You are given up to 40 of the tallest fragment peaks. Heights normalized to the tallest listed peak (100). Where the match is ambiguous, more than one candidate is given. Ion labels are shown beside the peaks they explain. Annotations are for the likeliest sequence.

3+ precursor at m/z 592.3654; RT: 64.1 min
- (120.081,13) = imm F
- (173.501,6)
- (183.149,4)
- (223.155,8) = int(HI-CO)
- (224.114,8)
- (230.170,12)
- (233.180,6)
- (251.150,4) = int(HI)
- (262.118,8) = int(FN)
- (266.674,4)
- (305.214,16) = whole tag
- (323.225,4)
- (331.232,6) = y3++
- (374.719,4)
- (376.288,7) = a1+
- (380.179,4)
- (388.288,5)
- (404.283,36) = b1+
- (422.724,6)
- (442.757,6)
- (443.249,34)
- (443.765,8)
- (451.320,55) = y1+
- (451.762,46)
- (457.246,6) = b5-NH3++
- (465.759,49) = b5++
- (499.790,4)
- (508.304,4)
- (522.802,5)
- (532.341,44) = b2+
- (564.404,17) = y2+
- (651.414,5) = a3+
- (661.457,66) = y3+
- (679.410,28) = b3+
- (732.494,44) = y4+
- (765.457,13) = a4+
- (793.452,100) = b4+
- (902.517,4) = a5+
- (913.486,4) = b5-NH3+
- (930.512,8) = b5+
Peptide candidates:
#1 [+304.2071]-VQFNHIAPLK[+304.2071] (secure)
PTMs: a TMTpro tag on the N-terminus and a TMTpro tag on K10
Formula: C71[13C]14H137N17[15N]4O19
Monoisotopic mass: 1774.0751 Da
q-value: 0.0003
Source protein: Contactin associated protein 2 (Cntnap2, A0A8I6GH02)
Location: 1183-1192
Organism: Rattus norvegicus
Measured neutral mass: 1774.074 Da
Stretches of unproven order: none

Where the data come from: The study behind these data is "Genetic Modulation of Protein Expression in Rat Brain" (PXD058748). Origin (species): Rattus norvegicus. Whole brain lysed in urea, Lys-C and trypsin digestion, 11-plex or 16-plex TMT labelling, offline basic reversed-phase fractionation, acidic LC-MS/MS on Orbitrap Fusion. Recorded for this sample: material: whole brain. The sample was digested using trypsin. Precursors were fragmented using HCD; instrument: Orbitrap Fusion.